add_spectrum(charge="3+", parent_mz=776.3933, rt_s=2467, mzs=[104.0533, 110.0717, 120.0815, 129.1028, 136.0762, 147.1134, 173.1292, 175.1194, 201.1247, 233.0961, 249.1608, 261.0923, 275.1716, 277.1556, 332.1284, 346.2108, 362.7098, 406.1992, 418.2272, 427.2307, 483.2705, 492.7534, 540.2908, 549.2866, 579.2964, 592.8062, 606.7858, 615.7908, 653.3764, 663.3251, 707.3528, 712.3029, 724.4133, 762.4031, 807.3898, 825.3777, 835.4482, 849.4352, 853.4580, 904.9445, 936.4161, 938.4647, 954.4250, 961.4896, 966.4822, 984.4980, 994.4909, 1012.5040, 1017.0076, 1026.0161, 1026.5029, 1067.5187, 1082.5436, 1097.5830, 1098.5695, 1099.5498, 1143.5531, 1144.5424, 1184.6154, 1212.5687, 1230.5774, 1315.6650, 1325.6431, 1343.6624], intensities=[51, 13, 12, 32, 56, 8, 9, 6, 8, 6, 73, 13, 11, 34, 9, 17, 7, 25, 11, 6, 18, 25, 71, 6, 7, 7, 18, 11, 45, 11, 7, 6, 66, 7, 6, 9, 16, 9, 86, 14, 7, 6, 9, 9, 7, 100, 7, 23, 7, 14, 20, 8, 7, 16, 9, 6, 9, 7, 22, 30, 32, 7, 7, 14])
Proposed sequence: YIELKDSYMSIMEALGHAGAK
Posterior probability: 99%
Explained intensity: 89%
Source protein: CTP synthase (pyrG, Q6LYU4)
Species: Methanococcus maripaludis
Order not shown by the fragments: K5-D6, G19-A20
Identified fragments: imm. M at 104.0533 | imm. H at 110.0717 | y1-18 at 129.1028 | imm. Y at 136.0762 | y1 at 147.1134 | y2-17 at 201.1247 | int ME-28 at 233.0961 | a2 at 249.1608 | int ME at 261.0923 | y3 at 275.1716 | b2 at 277.1556 | int MEA at 332.1284 | y4 at 346.2108 | y8^2 at 362.7098 | b3 at 406.1992 | y9-18^2 at 418.2272 | y9^2 at 427.2307 | y5 at 483.2705 | y10^2 at 492.7534 | y6 at 540.2908 | y12^2 at 592.8062 | b10-18^2 at 606.7858 | b10^2 at 615.7908 | y7 at 653.3764 | b11-18^2 at 663.3251 | y8 at 724.4133 | b6 at 762.4031 | y9-18 at 835.4482 | b7 at 849.4352 | y9 at 853.4580 | y17^2 at 904.9445 | y18^2 at 961.4896 | y10-18 at 966.4822 | y10 at 984.4980 | b8-18 at 994.4909 | b8 at 1012.5040 | y19-18^2 at 1017.0076 | y19^2 at 1026.0161 | y20^2 at 1082.5436 | y11 at 1097.5830 | b9 at 1143.5531 | y12 at 1184.6154 | b10-18 at 1212.5687 | b10 at 1230.5774 | y13 at 1315.6650 | b11-18 at 1325.6431 | b11 at 1343.6624

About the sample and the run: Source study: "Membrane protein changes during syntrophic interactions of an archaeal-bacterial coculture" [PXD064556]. The study covers Nitratidesulfovibrio vulgaris str. Hildenborough and Methanococcus maripaludis S2. Sample conditions: material: whole cells; medium: CCMA medium, anaerobic, 37 °C; time: stationary phase. Digestion: trypsin. Fragmentation: HCD; instrument: Orbitrap Exploris 480.